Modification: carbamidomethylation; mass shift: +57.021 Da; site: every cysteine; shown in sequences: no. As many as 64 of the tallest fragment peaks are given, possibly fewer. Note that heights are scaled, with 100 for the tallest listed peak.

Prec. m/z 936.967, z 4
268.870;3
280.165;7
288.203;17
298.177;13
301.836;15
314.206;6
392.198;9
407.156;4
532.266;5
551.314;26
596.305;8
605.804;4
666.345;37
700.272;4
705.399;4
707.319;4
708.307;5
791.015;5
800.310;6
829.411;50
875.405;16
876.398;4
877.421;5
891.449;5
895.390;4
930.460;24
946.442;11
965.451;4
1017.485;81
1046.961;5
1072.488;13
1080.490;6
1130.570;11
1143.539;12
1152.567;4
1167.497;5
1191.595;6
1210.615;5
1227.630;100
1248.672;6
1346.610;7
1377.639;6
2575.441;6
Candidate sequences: {"VLTPFFWESLSNLASEGHSGSGTLPLSTYN[Deamidated]GYAIK": "90%"}
Modifications: deamidation on N30
Chemical formula: C172H254N40O54
Monoisotopic mass: 3743.8359 Da
Intensity explained: 69%
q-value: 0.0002
Protein match: Uncharacterized protein (SMACR_00933, A0A8S8ZTJ6)
Annotation:
280.165  internal PLS-18
298.177  internal PLS
314.206  b3
392.198  internal PFF
407.156  internal N[Deamidated]GYA
551.314  y5
605.804  y11-17(2+)
666.345  y6
705.399  b6
707.319  internal PFFWE
829.411  y7
930.460  y8
1017.485  y9
1130.570  y10
1143.539  b22-18(2+)
1152.567  b22(2+)
1210.615  y11-17
1227.630  y11

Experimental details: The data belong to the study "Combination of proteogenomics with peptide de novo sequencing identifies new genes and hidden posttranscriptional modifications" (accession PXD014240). Organism(s): Sordaria macrospora. Recorded for this sample: strain: R19027 (wild type); genotype: wild type; genome: PRJNA391581; material: mycelium; time: 7 days; medium: BMM liquid medium; method: trypsin digestion, pH 8. Proteins were cut into peptides with trypsin.